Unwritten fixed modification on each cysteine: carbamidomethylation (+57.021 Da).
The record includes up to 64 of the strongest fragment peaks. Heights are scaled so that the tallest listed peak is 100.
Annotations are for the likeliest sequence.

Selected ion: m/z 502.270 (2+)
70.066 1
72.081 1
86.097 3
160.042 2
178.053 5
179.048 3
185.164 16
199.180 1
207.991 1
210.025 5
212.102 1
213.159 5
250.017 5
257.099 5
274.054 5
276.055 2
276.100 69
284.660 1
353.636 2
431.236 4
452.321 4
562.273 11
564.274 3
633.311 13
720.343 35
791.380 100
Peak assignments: {"431.236": "y(4)", "562.273": "y(5) +M", "633.311": "y(6) +A", "720.343": "y(7) +S", "791.380": "y(8) +A", "213.159": "b(2) +LV", "185.164": "a(2)", "72.081": "imm. V", "86.097": "imm. L/I"}
ID: LVASAMANAR (prob. 99%)
Modifications: none | Theoretical neutral mass: 1002.5280 Da | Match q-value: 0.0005 | Protein's organism: Clavibacter nebraskensis | Order taken from the database: L1-V2, A7-R10

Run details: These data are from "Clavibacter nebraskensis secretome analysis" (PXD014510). The sample originates from Clavibacter nebraskensis NCPPB 2581. Recorded for this sample: material: bacterial secretome; strain: DOAB232 (weakly aggressive); medium: tomato xylem sap (non-host). The digestion used trypsin. Acquired on Q Exactive.